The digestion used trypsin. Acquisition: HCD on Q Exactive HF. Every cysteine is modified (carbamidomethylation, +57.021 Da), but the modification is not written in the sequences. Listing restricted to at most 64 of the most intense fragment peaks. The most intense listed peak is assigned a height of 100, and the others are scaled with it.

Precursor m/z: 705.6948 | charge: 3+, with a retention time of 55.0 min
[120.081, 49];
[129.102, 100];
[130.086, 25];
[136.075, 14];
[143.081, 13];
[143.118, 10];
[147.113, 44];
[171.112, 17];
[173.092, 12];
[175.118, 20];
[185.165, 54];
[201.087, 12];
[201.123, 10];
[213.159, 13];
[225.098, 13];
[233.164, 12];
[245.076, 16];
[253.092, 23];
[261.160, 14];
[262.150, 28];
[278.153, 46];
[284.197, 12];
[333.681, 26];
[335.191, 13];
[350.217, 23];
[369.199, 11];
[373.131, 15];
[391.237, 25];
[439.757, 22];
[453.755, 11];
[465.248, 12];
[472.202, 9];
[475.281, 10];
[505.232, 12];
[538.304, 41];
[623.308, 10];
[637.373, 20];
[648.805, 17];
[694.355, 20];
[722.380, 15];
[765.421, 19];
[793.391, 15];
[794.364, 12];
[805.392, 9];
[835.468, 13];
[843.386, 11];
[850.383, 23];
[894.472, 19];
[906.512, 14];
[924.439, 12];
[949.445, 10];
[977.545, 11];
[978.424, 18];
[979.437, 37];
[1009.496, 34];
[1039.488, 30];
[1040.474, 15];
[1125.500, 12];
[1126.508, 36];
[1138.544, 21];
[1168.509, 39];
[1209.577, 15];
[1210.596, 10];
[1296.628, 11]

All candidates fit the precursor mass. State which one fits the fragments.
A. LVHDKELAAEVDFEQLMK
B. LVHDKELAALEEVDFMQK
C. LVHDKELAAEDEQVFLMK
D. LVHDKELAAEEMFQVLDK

C = LVHDKELAAEDEQVFLMK.

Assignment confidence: 99%
Annotated peaks:
* 147.11 = y1
* 278.15 = y2
* 391.24 = y3
* 538.30 = y4
* 637.37 = y5
* 894.47 = y7
* 1009.50 = y8
* 1138.54 = y9
* 1209.58 = y10
* 213.16 = b2
* 350.22 = b3
* 465.25 = b4
* 722.38 = b6
* 835.47 = b7
* 906.51 = b8
* 453.76 = b8 2+
* 977.55 = b9
* 129.10 = y1-H2O
* 130.09 = y1-NH3
* 185.17 = a2
* 472.20 = internal DEQV
* 120.08 = immonium F